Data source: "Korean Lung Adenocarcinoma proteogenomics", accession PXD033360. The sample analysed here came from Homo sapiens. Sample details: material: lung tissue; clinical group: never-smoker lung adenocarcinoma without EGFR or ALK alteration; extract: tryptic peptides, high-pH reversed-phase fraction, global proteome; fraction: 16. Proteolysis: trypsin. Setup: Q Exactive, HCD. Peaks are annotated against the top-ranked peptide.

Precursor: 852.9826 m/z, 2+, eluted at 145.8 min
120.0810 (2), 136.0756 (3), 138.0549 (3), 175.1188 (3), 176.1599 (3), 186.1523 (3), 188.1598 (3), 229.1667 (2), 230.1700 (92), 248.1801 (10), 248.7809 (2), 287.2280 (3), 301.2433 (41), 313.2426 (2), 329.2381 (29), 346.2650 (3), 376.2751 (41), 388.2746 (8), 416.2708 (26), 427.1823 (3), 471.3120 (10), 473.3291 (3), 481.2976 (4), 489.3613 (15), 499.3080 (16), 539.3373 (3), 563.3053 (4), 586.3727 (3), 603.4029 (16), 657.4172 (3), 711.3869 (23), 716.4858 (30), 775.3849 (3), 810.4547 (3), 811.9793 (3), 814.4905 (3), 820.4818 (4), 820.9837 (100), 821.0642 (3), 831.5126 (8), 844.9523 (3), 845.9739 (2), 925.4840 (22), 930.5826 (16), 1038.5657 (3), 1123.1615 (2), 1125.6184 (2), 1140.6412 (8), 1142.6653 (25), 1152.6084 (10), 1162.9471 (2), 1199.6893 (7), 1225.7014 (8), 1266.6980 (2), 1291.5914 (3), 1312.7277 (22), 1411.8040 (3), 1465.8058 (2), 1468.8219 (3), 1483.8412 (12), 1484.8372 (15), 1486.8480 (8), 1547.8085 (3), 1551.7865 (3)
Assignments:
376.28,y1 +K[TMT6plex]
489.36,y2 +L
603.40,y3 +N
716.49,y4 +L
831.51,y5 +D
930.58,y6 +V
1142.67,y8 +PD
329.24,b1 +[TMT6plex]-V
416.27,b2 +S
563.31,b3 +M[Oxidation]
775.38,b5 +PD
586.37,y3-NH3
814.49,y5-NH3
1225.70,y9-CH4SO
1312.73,y10-CH4SO
499.31,b3-CH4SO
711.39,b5-CH4SO
810.45,b6-CH4SO
925.48,b7-CH4SO
1038.57,b8-CH4SO
1152.61,b9-CH4SO
301.24,a1
388.27,a2
820.98,parent-CH4SO++
427.18,int(PDVD)
230.17,tag ion
Peptide call: [TMT6plex]-VSM[Oxidation]PDVDLNLK[TMT6plex]
How sure: confident
PTMs: a TMT 6/10/11-plex tag on the N-terminus, oxidation on M3 and a TMT 6/10/11-plex tag on K11
Backbone bonds with an ion: 9 of 10
From protein: Neuroblast differentiation-associated protein AHNAK (AHNAK, Q09666)
Protein positions: 1781-1791
Precursor neutral mass: 1703.951 Da
Stretches of unproven order: P4-D5